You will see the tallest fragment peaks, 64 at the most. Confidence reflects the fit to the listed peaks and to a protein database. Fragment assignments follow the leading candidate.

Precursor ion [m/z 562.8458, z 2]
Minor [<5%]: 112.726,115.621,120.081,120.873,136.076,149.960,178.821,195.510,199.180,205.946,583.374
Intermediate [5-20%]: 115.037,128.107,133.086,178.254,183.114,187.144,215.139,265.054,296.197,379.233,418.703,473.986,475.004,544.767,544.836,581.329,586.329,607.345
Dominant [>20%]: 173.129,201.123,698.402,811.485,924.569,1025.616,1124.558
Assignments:
- 583.374: y5
- 698.402: y6
- 811.485: y7
- 924.569: y8
- 1025.616: y9
- 201.123: b2
- 183.114: b2-H2O
- 296.197: b3-H2O
- 173.129: a2
- 187.144: int. TL-CO
- 215.139: int. TL
Proposed peptides:
1. VTLLDLMIAK(+8.01): secure
Monoisotopic mass: 1123.6766 Da | Precursor mass error: +0.4 ppm | Cleavages seen: 5 of 9 | Source protein: Ataxin-10 (ATXN10, Q9UBB4) | Position in protein: 244-253

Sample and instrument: The sample was obtained from Homo sapiens. Sample conditions: strain: Jurkat T cells with heavy-labelled Raji B cells; material: PD-1-OST affinity-purified complexes from cell lysate; extract: Strep-Tactin affinity purification. The proteins had been digested by trypsin. The instrument in this experiment was Orbitrap Fusion Lumos. Where isotope peaks gave a fragment's charge, it was converted to its singly charged m/z.